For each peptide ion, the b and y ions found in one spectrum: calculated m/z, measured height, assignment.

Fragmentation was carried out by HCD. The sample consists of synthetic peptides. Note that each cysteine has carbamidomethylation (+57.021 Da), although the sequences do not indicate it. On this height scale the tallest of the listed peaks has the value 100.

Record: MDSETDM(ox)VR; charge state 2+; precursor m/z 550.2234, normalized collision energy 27
#1 175.119 <8> <y(1)>
#2 247.075 <77> <b(2)>
#3 274.187 <6> <y(2)>
#4 319.152 <1> <y(5)++>
#5 334.107 <16> <b(3)>
#6 383.674 <1> <y(6)++>
#7 421.223 <9> <y(3)>
#8 427.190 <7> <y(7)++>
#9 463.149 <6> <b(4)>
#10 484.703 <2> <y(8)++>
#11 536.250 <23> <y(4)>
#12 564.197 <2> <b(5)>
#13 637.297 <76> <y(5)>
#14 679.224 <1> <b(6)>
#15 766.340 <24> <y(6)>
#16 826.259 <1> <b(7)>
#17 853.372 <100> <y(7)>
#18 925.328 <1> <b(8)>
#19 968.399 <63> <y(8)>

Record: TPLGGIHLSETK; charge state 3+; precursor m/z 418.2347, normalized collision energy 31
#1 147.113 <31> <y(1)>
#2 199.108 <21> <b(2)>
#3 248.160 <85> <y(2)>
#4 312.192 <3> <b(3)>
#5 338.692 <5> <b(7)++>
#6 357.693 <43> <y(6)++>
#7 377.203 <4> <y(3)>
#8 414.235 <5> <y(7)++>
#9 426.235 <3> <b(5)>
#10 438.751 <3> <b(9)++>
#11 442.745 <16> <y(8)++>
#12 464.235 <47> <y(4)>
#13 471.256 <100> <y(9)++>
#14 503.272 <5> <b(10)++>
#15 527.798 <74> <y(10)++>
#16 539.319 <5> <b(6)>
#17 576.325 <15> <y(11)++>
#18 577.319 <56> <y(5)>
#19 714.378 <43> <y(6)>
#20 827.462 <3> <y(7)>
#21 884.484 <6> <y(8)>
#22 941.505 <36> <y(9)>
#23 1054.589 <8> <y(10)>

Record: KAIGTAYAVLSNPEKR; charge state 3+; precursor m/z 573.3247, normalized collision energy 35
#1 175.119 <21> <y(1)>
#2 200.139 <7> <b(2)>
#3 265.158 <15> <y(4)++>
#4 303.214 <32> <y(2)>
#5 313.223 <7> <b(3)>
#6 322.180 <6> <y(5)++>
#7 353.200 <3> <b(7)++>
#8 365.696 <8> <y(6)++>
#9 370.245 <2> <b(4)>
#10 388.719 <6> <b(8)++>
#11 422.238 <11> <y(7)++>
#12 432.257 <4> <y(3)>
#13 438.253 <2> <b(9)++>
#14 471.293 <3> <b(5)>
#15 471.772 <6> <y(8)++>
#16 507.291 <6> <y(9)++>
#17 529.309 <59> <y(4)>
#18 538.311 <1> <b(11)++>
#19 542.330 <26> <b(6)>
#20 588.822 <3> <y(10)++>
#21 624.341 <3> <y(11)++>
#22 643.352 <29> <y(5)>
#23 674.865 <3> <y(12)++>
#24 703.375 <10> <y(13)++>
#25 705.393 <30> <b(7)>
#26 730.384 <100> <y(6)>
#27 759.917 <9> <y(14)++>
#28 776.430 <57> <b(8)>
#29 795.436 <7> <y(15)++>
#30 843.468 <74> <y(7)>
#31 875.499 <36> <b(9)>
#32 942.537 <26> <y(8)>
#33 988.583 <4> <b(10)>
#34 1013.574 <20> <y(9)>
#35 1176.637 <7> <y(10)>
#36 1189.658 <1> <b(12)>
#37 1247.674 <2> <y(11)>
#38 1405.743 <2> <y(13)>

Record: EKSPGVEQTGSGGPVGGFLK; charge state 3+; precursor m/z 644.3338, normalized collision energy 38
#1 147.113 <40> <y(1)>
#2 173.092 <3> <b(3)++>
#3 258.145 <18> <b(2)>
#4 260.197 <25> <y(2)>
#5 261.158 <2> <y(5)++>
#6 345.177 <28> <b(3)>
#7 359.218 <31> <y(7)++>
#8 387.729 <2> <y(8)++>
#9 407.265 <16> <y(3)>
#10 442.230 <3> <b(4)>
#11 464.287 <24> <y(4)>
#12 499.251 <5> <b(5)>
#13 521.308 <100> <y(5)>
#14 598.320 <12> <b(6)>
#15 620.377 <24> <y(6)>
#16 717.429 <46> <y(7)>
#17 727.362 <9> <b(7)>
#18 774.451 <28> <y(8)>
#19 831.472 <45> <y(9)>
#20 855.421 <5> <b(8)>
#21 918.504 <22> <y(10)>
#22 975.526 <35> <y(11)>
#23 1076.573 <19> <y(12)>

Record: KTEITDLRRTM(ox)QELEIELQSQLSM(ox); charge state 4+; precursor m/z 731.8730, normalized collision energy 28
#1 166.053 <100> <y(1)>
#2 253.085 <61> <y(2)>
#3 366.169 <10> <y(3)>
#4 494.228 <1> <y(4)>
#5 581.260 <2> <y(5)>
#6 620.988 <5> <b(15)+++>
#7 658.682 <4> <b(16)+++>
#8 681.364 <2> <b(11)++>
#9 688.351 <8> <b(6)>
#10 701.697 <29> <b(17)+++>
#11 739.391 <10> <b(18)+++>
#12 745.393 <4> <b(12)++>
#13 782.077 <10> <b(19)+++>
#14 809.914 <2> <b(13)++>
#15 811.088 <6> <b(20)+++>
#16 853.774 <3> <b(21)+++>
#17 891.469 <3> <b(22)+++>
#18 930.978 <10> <b(15)++>
#19 987.520 <9> <b(16)++>
#20 1052.041 <25> <b(17)++>
#21 1108.583 <14> <b(18)++>
#22 1172.612 <6> <b(19)++>
#23 1216.129 <2> <b(20)++>
#24 1280.158 <3> <b(21)++>

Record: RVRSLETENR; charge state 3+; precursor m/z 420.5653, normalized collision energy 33
#1 175.119 <100> <y(1)>
#2 206.643 <16> <b(3)++>
#3 289.162 <73> <y(2)>
#4 371.222 <36> <b(6)++>
#5 418.204 <29> <y(3)>
#6 486.267 <32> <b(8)++>
#7 519.252 <76> <y(4)>
#8 543.289 <30> <b(9)++>
#9 552.294 <64> <y(9)++>
#10 648.295 <46> <y(5)>